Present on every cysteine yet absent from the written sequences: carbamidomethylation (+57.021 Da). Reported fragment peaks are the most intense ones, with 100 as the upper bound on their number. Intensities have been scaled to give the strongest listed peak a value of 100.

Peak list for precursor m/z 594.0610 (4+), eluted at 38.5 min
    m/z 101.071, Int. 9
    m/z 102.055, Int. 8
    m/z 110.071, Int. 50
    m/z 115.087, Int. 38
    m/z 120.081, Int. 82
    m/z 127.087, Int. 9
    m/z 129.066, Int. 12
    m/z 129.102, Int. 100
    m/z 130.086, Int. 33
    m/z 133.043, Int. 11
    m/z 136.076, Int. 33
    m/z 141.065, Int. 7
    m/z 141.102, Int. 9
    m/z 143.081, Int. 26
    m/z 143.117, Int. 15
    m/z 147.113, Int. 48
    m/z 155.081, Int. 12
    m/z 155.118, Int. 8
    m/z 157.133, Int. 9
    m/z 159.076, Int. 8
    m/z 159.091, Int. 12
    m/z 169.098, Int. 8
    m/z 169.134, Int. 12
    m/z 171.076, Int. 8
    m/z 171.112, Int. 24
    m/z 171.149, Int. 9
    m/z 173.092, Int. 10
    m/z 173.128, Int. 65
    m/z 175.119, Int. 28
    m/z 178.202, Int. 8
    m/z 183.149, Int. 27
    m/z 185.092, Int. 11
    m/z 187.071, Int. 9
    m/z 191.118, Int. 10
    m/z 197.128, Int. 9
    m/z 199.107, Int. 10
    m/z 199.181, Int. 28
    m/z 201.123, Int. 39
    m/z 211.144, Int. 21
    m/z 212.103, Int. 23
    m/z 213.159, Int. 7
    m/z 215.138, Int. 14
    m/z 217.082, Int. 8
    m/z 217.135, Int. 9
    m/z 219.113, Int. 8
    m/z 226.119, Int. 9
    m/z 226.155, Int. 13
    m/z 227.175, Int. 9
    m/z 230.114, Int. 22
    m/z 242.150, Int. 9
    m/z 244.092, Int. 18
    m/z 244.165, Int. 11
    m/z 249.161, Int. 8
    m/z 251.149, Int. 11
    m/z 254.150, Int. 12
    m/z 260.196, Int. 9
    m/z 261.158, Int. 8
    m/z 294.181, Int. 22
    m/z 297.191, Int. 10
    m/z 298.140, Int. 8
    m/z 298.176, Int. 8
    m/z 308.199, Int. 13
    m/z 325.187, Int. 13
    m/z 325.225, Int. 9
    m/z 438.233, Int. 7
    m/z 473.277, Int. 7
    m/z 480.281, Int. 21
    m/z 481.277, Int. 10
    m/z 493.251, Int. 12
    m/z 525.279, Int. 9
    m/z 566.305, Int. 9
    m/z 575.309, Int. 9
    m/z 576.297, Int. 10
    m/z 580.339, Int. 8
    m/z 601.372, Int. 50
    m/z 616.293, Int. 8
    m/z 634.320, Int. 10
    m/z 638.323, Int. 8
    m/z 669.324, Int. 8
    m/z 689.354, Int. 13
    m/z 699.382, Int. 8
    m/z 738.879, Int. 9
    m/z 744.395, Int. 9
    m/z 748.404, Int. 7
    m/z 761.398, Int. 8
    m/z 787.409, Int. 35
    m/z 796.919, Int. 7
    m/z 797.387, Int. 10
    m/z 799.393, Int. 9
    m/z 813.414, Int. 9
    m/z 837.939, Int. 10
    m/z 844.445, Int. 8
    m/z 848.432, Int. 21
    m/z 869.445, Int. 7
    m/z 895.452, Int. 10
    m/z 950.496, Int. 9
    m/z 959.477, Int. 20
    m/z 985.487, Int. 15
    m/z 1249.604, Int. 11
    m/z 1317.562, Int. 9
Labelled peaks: 147.113: y1 +K, 294.181: y2 +F, 601.372: y5 +PPL, 761.398: y6 +C, 848.432: y7 +S, 985.487: y8 +H, 493.251: y8 2+, 1249.604: y10 +TY, 689.354: y11 2+ +K, 738.879: y12 2+ +V, 787.409: y13 2+ +P, 525.279: y13 3+, 837.939: y14 2+ +T, 895.452: y15 2+ +D, 959.477: y17 2+ +GA, 744.395: y20 3+ +SLL, 143.081: b2 +AA, 230.114: b3 +S, 129.102: y1-H2O, 130.086: y1-NH3, 616.293: y10-H2O 2+, 212.103: b3-H2O, 325.187: b4-H2O, 115.087: a2, 242.150: internal-LGA, 244.092: internal-GAD, 298.176: internal-TPV, 308.199: internal-PPL, 325.225: internal-PVK, 110.071: H immonium, 120.081: F immonium, 133.043: C(cam) immonium, 136.076: Y immonium
Rank 1: AASLLGADTPVKTYHSCPPLFK
Confidence: confident
Molecular formula: C108H169N27O31S | Monoisotopic mass: 2372.2199 Da | Intensity explained: 50% | Precursor neutral mass: 2372.215 Da

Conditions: Fragmentation technique: HCD. Origin: chemical peptide synthesis.